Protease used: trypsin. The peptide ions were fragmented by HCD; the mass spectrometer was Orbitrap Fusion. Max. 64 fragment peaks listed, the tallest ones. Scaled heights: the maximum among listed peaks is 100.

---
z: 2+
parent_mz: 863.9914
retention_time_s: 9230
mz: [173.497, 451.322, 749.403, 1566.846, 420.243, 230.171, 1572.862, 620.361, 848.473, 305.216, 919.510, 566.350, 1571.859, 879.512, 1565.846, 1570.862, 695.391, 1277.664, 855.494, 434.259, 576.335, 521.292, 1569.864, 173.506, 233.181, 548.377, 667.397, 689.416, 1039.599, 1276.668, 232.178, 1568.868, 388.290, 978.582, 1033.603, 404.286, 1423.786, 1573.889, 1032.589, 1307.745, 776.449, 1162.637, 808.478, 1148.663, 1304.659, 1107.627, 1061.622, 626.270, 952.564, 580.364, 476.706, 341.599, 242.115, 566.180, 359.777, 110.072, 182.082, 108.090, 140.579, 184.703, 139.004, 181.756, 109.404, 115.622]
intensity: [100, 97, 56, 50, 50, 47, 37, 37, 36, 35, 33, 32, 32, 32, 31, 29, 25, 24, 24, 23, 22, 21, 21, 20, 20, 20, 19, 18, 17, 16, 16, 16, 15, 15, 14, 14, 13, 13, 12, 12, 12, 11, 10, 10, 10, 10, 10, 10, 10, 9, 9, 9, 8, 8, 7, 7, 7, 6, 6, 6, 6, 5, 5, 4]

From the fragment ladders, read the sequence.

The precursor sits at m/z 863.9914 with charge 2+, so the neutral mass is 1725.968 Da.

Here is the y series, read from the C-terminus and starting from water plus a proton (19.018):
y1 451.322: +432.304 = K(+304.21)
y2 566.350: +115.028 = D
y3 695.391: +129.041 = E
y4 808.478: +113.087 = L/I
y5 879.512: +71.034 = A
y6 978.582: +99.070 = V
y7 1107.627: +129.045 = E
y9 1307.745: +200.118 = possibly L/I + S, or T + V
Beyond the last y ion, up to the whole peptide (MH+): 419.23 = D with the terminal +304.21

We read the b series from the N-terminus, starting from a proton (1.007):
b1 420.243: +419.236 = D with the terminal +304.21
b2 521.292: +101.049 = T
b3 620.361: +99.069 = V
b4 749.403: +129.042 = E
b5 848.473: +99.070 = V
b6 919.510: +71.037 = A
b7 1032.589: +113.079 = L/I
b9 1276.668: +244.079 = possibly D + E, or M(+15.99) + P
How far from the last b ion to MH+ minus water? 432.30 = K(+304.21)

The matching peptide is [+304.2071]-DTVEVALEDK[+304.2071]; 1725.965 Da is its calculated mass. Telling L from I takes more than these masses.

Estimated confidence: 99%
Peak annotations: y1 at 451.322; y2 at 566.350; y3 at 695.391; y4 at 808.478; y5 at 879.512; y6 at 978.582; y7 at 1107.627; y9 at 1307.745; b1 at 420.243; b2 at 521.292; b3 at 620.361; b4 at 749.403; b5 at 848.473; b6 at 919.510; b7 at 1032.589; b9 at 1276.668; tag ion at 305.216; b9 iso1 at 1277.664
Likely interfering peptide: [+304.2071]-EAALSTALSEK[+304.2071]/2 at m/z 864.51, with b3 at 576.335; y2 at 580.364; y3 at 667.397; b4 at 689.416; b5 at 776.449; y6 at 952.564; y7 at 1039.599; b8 at 1061.622